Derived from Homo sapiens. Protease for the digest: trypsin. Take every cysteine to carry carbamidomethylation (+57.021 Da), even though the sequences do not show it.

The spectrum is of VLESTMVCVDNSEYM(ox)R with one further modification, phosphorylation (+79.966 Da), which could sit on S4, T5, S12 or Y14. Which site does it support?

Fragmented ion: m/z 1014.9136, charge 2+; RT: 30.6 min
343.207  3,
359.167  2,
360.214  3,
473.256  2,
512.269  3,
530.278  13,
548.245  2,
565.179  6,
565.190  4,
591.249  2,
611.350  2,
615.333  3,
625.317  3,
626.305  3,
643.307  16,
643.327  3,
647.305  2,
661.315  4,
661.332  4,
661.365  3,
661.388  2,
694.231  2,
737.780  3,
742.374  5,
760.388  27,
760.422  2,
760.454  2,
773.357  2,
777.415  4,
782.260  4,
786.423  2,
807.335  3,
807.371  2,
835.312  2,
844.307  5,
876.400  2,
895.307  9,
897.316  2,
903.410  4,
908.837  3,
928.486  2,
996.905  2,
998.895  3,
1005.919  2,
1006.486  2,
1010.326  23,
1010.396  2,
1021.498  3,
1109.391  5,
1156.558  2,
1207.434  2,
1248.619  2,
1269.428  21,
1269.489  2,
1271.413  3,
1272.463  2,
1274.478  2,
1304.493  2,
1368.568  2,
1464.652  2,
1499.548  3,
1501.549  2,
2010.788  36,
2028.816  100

VLESTMVCVDNSEY(ph)M(ox)R, modified at Y14. On the basis of y3 at 565.179, y4 at 694.231 and b13 at 1464.652, the site that fits is Y14, not S12. Checked against b7 at 760.388, y7 at 1010.326 and y9 at 1269.428: Y14 fits, no fit for T5. Ion(s) b7 at 760.388, y7 at 1010.326 and y9 at 1269.428: match for Y14, no match for S4.

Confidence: almost certain, 99%
Ion assignments: 2028.816: precursor; 760.388: b7; 1010.326: y7; 1269.428: y9; 643.307: b6-H2O; 530.278: b5; 895.307: y6; 565.179: y3; 844.307: y13++; 1109.391: y8; 742.374: b7-H2O; 661.315: b6; 908.837: y14++; 1499.548: y11; 512.269: b5-H2O; 835.312: y13-H2O++; 1464.652: b13; 694.231: y4; 1304.493: y10-CH4SO; 1005.919: precursor-H2O++